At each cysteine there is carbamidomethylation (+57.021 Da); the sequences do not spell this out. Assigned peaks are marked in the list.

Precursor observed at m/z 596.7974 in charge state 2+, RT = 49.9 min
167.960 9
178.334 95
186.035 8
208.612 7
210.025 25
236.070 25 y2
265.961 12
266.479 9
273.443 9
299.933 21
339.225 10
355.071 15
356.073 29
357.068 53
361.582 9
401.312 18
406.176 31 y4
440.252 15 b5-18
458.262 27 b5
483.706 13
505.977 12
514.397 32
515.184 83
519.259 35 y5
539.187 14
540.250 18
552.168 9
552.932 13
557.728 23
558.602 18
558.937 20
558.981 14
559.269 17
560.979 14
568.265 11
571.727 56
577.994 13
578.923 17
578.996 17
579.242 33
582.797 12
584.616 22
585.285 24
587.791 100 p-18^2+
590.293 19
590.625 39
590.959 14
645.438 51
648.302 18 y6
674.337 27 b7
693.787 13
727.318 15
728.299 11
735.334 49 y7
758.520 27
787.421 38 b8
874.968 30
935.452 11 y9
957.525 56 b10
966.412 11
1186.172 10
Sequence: SGISLSELGLGC - very high
Elemental formula: C49H85N13O19S | Calculated mass: 1191.5805 Da | Precursor error: -0.2 ppm | Share of listed intensity explained: 29% | Backbone bonds with an ion: 6 of 11 | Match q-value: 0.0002 | Cleavage: one end was not made by the enzyme | Order not fixed by the main ion series: S1-I3, S4-L5, G9-L10, G11-C12

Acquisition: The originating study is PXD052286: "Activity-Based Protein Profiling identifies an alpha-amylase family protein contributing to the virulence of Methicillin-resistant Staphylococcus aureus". Taxon: Staphylococcus aureus. The sample: strain: USA300 JE2; material: cells; medium: tryptic soy agar with 100 mM MgCl2; time: 24 h growth; extract: streptavidin enrichment of probe-labelled proteins. Proteolytic enzyme: trypsin. Spectra were acquired by CID fragmentation; the instrument was LTQ Orbitrap.